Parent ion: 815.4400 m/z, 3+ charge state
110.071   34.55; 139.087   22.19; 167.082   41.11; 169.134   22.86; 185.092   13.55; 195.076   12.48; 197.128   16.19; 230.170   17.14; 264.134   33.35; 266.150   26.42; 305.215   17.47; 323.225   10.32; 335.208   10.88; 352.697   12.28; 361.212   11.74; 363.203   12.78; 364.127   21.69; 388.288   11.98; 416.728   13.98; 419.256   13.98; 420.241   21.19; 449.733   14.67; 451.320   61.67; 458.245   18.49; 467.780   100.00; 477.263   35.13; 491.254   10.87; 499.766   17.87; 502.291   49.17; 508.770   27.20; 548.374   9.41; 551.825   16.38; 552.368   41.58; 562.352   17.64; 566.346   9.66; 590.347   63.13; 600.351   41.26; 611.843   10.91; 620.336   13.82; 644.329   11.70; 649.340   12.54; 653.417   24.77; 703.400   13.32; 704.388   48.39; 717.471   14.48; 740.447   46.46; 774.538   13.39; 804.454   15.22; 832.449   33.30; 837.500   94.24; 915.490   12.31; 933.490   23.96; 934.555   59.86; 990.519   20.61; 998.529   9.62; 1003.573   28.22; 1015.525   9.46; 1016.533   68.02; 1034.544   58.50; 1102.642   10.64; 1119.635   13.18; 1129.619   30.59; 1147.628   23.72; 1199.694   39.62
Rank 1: (+304.21)-DGLNQTTIPVS(+79.97)PPSTTK(+304.21) - firm
PTMs: a TMTpro tag on the N-terminus, phosphorylation on S11 and a TMTpro tag on K17
Monoisotopic mass: 2443.2857 Da
Mass error: +5.1 ppm
Protein match: La-related protein 4 (LARP4, Q71RC2)
Residues: 573-589
Taxon: Homo sapiens
Precursor neutral mass: 2443.298 Da
Order not shown by the fragments: P9-S11
Annotated peaks: y6++ = 467.780, y5 = 837.500, b7-H2O = 1016.533, b3 = 590.347, y1 = 451.320, y6 = 934.555, b7 = 1034.544, y7-H3PO4++ = 502.291, b4 = 704.388, y4 = 740.447, y2 = 552.368, y9-H3PO4++ = 600.351, internal PS-H2O = 167.082, y9-H3PO4 = 1199.694, b2 = 477.263, b5 = 832.449, b8-H2O = 1129.619, y7-H3PO4 = 1003.573, y3 = 653.417, b6 = 933.490, b8 = 1147.628, internal PV-CO = 169.134, internal PVS(+79.97) = 364.127, b1 = 420.241, a3 = 562.352, tag ion = 305.215, y8-H3PO4++ = 551.825, internal PV = 197.128, a5 = 804.454, y5++ = 419.256, internal PS = 185.092, a8 = 1119.635, y9++ = 649.340, b6-H2O = 915.490, y8-H3PO4 = 1102.642

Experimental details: The sample material stems from Homo sapiens. Sample details: strain: HEC-50B; material: cells; time: 12 days culture; extract: phosphopeptides (Fe-NTA enrichment); mixed conditions: wild type and MAPK14 knockout, 2D monolayer and 3D spheroid; fraction: 1. The sample was digested using trypsin. Fragmentation: HCD; instrument: Orbitrap Exploris 480.